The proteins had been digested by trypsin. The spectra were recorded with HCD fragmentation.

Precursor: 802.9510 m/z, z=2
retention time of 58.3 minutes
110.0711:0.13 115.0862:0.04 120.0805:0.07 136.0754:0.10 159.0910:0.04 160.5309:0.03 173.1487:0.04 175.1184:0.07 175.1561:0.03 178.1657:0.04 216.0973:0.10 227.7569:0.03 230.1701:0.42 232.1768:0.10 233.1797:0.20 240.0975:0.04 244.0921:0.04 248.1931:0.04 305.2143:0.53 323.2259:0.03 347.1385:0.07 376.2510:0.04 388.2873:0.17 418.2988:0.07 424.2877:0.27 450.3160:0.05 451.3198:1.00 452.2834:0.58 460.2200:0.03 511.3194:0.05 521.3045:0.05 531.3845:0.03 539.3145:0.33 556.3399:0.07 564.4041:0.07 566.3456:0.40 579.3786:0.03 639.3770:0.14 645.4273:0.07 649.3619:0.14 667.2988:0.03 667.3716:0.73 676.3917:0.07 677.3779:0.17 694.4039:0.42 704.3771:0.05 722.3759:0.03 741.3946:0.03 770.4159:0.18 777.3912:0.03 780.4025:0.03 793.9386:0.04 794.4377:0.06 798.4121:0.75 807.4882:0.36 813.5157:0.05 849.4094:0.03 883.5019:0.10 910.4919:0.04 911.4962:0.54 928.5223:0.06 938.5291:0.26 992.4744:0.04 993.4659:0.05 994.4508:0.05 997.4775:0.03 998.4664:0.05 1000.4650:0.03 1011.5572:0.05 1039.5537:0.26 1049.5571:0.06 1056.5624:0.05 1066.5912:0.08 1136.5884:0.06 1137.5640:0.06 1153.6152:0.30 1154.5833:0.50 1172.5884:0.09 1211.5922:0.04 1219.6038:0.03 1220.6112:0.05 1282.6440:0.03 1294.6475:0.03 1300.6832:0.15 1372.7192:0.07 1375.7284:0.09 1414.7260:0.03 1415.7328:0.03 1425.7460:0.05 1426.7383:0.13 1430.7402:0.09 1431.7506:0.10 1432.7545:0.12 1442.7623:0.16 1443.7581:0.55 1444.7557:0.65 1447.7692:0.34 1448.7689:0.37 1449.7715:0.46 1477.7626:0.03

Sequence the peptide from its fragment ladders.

The precursor appears at m/z 802.9510 with charge 2+; its neutral mass is 1603.887 Da.

We read the y series from the C-terminus, starting from water plus a proton (19.018):
y1 451.3198: +432.3020 = K(+304.21)
y2 566.3456: +115.0258 = D
y3 694.4039: +128.0583 = Q
y4 807.4882: +113.0843 = L/I
y5 938.5291: +131.0409 = M
y6 1066.5912: +128.0621 = Q
y7 1153.6152: +87.0240 = S
Going from the last y ion to the whole peptide (MH+): 451.28 = F with the terminal +304.21

Stepping through the b ions from the N-terminus, beginning from a proton (1.007):
b1 452.2834: +451.2761 = F with the terminal +304.21
b2 539.3145: +87.0311 = S
b3 667.3716: +128.0571 = Q
b4 798.4121: +131.0405 = M
b5 911.4962: +113.0841 = L/I
b6 1039.5537: +128.0575 = Q
b7 1154.5833: +115.0296 = D
From the final b ion to the full peptide (MH+, water subtracted): 432.30 = K(+304.21)

Record: peptide (+304.21)-FSQMLQDK(+304.21), matched; mass 1603.889 Da, calculated. The mass differences alone cannot distinguish L from I.

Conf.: 99%
Labelled peaks: imm F at 120.0805, internal-SQ at 216.0973, internal-QD at 244.0921, cleaved tag at 305.2143, internal-SQM at 347.1385, a1 at 424.2877, y1 at 451.3198, b1 at 452.2834, internal-SQML at 460.2200, a2 at 511.3194, b2-H2O at 521.3045, b2 at 539.3145, y2 at 566.3456, a3 at 639.3770, b3-H2O at 649.3619, b3 at 667.3716, y3-H2O at 676.3917, y3-NH3 at 677.3779, y3 at 694.4039, a4 at 770.4159, b4-H2O at 780.4025, precursor-H2O 2+ at 793.9386, precursor-NH3 2+ at 794.4377, b4 at 798.4121, y4 at 807.4882, a5 at 883.5019, b5 at 911.4962, y5 at 938.5291, a6 at 1011.5572, b6 at 1039.5537, y6-NH3 at 1049.5571, y6 at 1066.5912, b7-NH3 at 1137.5640, y7 at 1153.6152, b7 at 1154.5833